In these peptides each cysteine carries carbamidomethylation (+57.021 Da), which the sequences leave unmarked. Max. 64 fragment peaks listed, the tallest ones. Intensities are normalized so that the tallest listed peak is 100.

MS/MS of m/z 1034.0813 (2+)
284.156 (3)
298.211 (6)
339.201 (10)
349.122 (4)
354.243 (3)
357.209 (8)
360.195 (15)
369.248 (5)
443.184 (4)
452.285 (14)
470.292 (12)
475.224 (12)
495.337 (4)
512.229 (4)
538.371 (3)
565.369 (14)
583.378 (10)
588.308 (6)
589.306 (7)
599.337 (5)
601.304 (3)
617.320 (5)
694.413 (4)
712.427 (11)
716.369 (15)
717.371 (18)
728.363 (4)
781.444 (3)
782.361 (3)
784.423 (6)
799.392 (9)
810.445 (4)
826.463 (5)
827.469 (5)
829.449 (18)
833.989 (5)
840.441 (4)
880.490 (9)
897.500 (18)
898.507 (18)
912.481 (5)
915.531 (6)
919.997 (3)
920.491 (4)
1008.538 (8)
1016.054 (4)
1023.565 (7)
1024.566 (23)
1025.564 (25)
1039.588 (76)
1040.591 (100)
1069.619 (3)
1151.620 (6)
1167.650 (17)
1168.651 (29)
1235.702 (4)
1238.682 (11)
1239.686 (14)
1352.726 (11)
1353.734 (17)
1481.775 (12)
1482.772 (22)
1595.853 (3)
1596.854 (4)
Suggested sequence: ILAAAIDNSRVILEIDNAR
Confidence in the match: strong, 90%
Formula: C89H155N27O29
Calculated monoisotopic mass: 2066.1484 Da
Precursor error: -0.2 ppm
Intensity explained: 14%
Bond coverage: 6 of 18
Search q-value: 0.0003
Neutral mass: 2066.148 Da
Annotation: 298.211: b3+; 360.195: y3+; 369.248: b4+; 475.224: y4+; 588.308: y5+; 912.481: y17-NH3++; 1008.538: b10-NH3+; 1024.566: y9-H2O+; 1025.564: b10+

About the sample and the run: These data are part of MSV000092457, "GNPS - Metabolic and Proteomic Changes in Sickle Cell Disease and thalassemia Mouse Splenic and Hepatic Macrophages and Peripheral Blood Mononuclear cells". organism=Mus musculus. Experimental condition: material: spleen macrophages; health: beta-thalassemia; genotype: Hbbth3/+ (heterozygous beta1/beta2 globin deletion). Digestion protease: trypsin. The peptides were measured on timsTOF Pro 2.